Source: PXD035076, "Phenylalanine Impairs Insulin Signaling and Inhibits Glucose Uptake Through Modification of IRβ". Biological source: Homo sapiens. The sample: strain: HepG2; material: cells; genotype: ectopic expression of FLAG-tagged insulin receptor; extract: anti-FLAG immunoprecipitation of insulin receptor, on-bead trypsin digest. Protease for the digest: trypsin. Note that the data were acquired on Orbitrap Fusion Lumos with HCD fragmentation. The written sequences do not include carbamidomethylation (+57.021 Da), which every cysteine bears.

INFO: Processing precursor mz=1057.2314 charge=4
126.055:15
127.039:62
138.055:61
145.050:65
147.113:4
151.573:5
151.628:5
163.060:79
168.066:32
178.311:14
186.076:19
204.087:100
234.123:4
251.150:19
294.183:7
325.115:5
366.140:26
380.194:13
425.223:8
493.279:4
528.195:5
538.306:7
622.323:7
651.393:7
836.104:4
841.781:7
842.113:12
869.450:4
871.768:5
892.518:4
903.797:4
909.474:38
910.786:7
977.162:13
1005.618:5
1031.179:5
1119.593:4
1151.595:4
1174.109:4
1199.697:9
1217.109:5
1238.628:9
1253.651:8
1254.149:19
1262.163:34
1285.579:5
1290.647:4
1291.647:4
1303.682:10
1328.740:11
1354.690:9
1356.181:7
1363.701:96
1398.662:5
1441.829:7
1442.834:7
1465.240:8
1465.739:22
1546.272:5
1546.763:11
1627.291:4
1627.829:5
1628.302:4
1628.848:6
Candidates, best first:
1. LHELEN(+1702.58)CSVIEGHLQILLMFK | 0.90
Elemental formula: C177H289N31O82S2
Calculated monoisotopic mass: 4224.8839 Da
Error: +3.0 ppm
Matched intensity: 61%
Bond coverage: 13 of 20
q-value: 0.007
Protein: Insulin receptor (INSR, P06213)
Order not shown by the fragments: L1-H2, N6-V9, G12-H13, L14-I16
Interpreted peaks:
HexNAc 204.087
Y1^2 1363.701
HexNAc fragment 138.055
Y1^3 909.474
Y0^2 1262.163
HexNAc-2H2O 168.066
HexHexNAc 366.140
Y2^2 13C 1465.739
HexNAc-H2O 186.076
b2 251.150
Y2^3 977.162
b3 380.194
Y0^3 13C 842.113
Y3^2 13C 1546.763
y11 1328.740
y10 1199.697
y3 425.223
Y2^2 1465.240
y12 13C 1442.834
b5 622.323
Y0^3 841.781
y4 538.306
y2 294.183
y5 651.393
y12 1441.829
Hex2HexNAc 528.195
Y3^2 1546.272
y8 1005.618
Y3^3 1031.179
b4 493.279
y1 147.113
Y4^2 1627.291